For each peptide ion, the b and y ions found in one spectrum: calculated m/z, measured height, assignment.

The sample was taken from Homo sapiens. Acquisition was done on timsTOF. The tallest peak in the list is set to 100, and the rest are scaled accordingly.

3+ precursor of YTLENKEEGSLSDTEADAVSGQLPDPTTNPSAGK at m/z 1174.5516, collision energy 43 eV
* 507.2449 68 [b4]
* 542.7671 65 [y11 2+]
* 735.3652 81 [y15 2+]
* 872.4472 40 [y9]
* 941.9131 57 [b17 2+]
* 977.4316 55 [b18 2+]
* 1026.9658 76 [b19 2+]
* 1064.4895 61 [b9]
* 1070.4818 100 [b20 2+]
* 1084.5270 51 [y11]
* 1163.0219 53 [b22 2+]
* 1219.5640 62 [b23 2+]
* 1268.0903 39 [b24 2+]
* 1532.1993 46 [b29 2+]

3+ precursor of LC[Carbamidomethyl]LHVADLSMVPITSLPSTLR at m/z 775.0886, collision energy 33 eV
* 542.8217 98 [y10 2+]
* 573.3355 64 [y5]
* 620.3149 83 [b11 2+]
* 668.8412 85 [b12 2+]
* 686.4196 44 [y6]
* 773.4516 55 [y7]
* 809.3975 23 [b7]
* 874.4993 60 [y8]
* 922.4815 65 [b8]
* 987.5833 19 [y9]
* 1009.5135 100 [b9]
* 1084.6361 34 [y10]
* 1140.5540 46 [b10]
* 1239.6224 64 [b11]

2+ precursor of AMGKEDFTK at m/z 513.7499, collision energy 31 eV
* 248.1605 54 [y2]
* 388.2013 43 [b4]
* 510.2558 81 [y4]
* 632.2708 48 [b6]
* 639.2985 100 [y5]
* 779.3392 29 [b7]
* 824.4149 40 [y7]
* 880.3869 58 [b8]
* 955.4553 43 [y8]

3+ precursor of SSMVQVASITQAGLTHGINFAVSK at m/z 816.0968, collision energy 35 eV
* 306.1118 47 [b3]
* 405.1802 26 [b4]
* 533.2388 20 [b5]
* 551.3188 29 [y5]
* 632.3073 33 [b6]
* 657.8619 37 [y13 2+]
* 772.4150 15 [y15 2+]
* 828.9570 100 [y16 2+]
* 872.4730 63 [y17 2+]
* 907.9916 35 [y18 2+]
* 957.5258 32 [y19 2+]
* 972.5261 50 [y9]
* 1021.5551 28 [y20 2+]
* 1071.0894 64 [y21 2+]
* 1474.7570 6 [b15]

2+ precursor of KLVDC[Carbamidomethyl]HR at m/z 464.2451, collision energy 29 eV
* 242.1863 45 [b2]
* 312.1779 39 [y2]
* 472.2085 46 [y3]
* 587.2355 83 [y4]
* 616.3123 19 [b5]
* 686.3039 100 [y5]
* 753.3712 15 [b6]
* 799.3879 55 [y6]

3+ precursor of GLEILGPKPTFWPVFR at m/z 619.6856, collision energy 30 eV
* 259.6579 100 [y4 2+]
* 518.3085 87 [y4]
* 525.2820 83 [y8 2+]
* 637.8558 90 [y10 2+]
* 666.3666 77 [y11 2+]
* 704.3879 39 [y5]
* 722.9086 45 [y12 2+]
* 851.4563 24 [y6]
* 1049.5568 41 [y8]
* 1153.6616 78 [b11]

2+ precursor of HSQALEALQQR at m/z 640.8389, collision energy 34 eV
* 225.0982 59 [b2]
* 424.1939 43 [b4]
* 431.2361 76 [y3]
* 537.2780 50 [b5]
* 544.3202 48 [y4]
* 615.3573 100 [y5]
* 737.3577 78 [b7]
* 744.3999 33 [y6]
* 857.4839 52 [y7]
* 928.5211 39 [y8]
* 978.5003 59 [b9]
* 1056.5796 65 [y9]
* 1143.6117 56 [y10]

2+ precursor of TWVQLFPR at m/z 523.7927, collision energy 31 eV
* 272.1717 47 [y2]
* 288.1343 80 [b2]
* 419.2401 31 [y3]
* 532.3242 59 [y4]
* 660.3828 100 [y5]
* 759.4512 61 [y6]
* 945.5305 25 [y7]

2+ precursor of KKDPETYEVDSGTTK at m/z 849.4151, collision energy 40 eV
* 372.2242 100 [b3]
* 469.2769 86 [b4]
* 493.2617 27 [y5]
* 598.3195 41 [b5]
* 608.2886 29 [y6]
* 699.3672 55 [b6]
* 707.3570 48 [y7]
* 862.4305 29 [b7]
* 991.4731 13 [b8]
* 999.4630 32 [y9]
* 1326.6060 20 [y12]

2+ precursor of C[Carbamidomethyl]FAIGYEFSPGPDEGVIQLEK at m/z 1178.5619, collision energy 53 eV
* 379.1435 67 [b3]
* 389.2395 55 [y3]
* 492.2275 67 [b4]
* 517.2980 63 [y4]
* 630.3821 100 [y5]
* 841.3549 67 [b7]
* 988.4233 72 [b8]
* 1075.4553 55 [b9]
* 1127.5942 65 [y10]

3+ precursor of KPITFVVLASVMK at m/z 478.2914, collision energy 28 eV
* 278.1533 94 [y2]
* 339.2391 68 [b3]
* 440.2867 35 [b4]
* 464.2537 39 [y4]
* 535.2908 100 [y5]
* 587.3552 41 [b5]
* 648.3749 57 [y6]
* 686.4236 50 [b6]
* 747.4433 38 [y7]

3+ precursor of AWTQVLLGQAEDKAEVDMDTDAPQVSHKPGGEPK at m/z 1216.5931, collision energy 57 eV
* 359.1714 43 [b3]
* 430.2296 57 [y4]
* 584.3038 37 [y6]
* 586.2984 100 [b5]
* 630.8384 79 [y12 2+]
* 666.3569 53 [y13 2+]
* 699.3824 82 [b6]
* 774.3943 63 [y15 2+]
* 812.4665 41 [b7]
* 849.4577 40 [y8]
* 936.4897 45 [y9]
* 1035.5582 40 [y10]
* 1197.6262 37 [b11]
* 1260.6696 49 [y12]
* 1418.6564 52 [y27 2+]
* 1532.7377 32 [b28 2+]

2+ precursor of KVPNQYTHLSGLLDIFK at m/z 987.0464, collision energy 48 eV
* 407.2653 83 [y3]
* 439.2664 94 [b4]
* 567.3250 57 [b5]
* 635.3763 100 [y5]
* 831.4359 24 [b7]
* 892.5139 54 [y8]
* 1081.5789 58 [b9]
* 1142.6569 45 [y10]
* 1406.7678 11 [y12]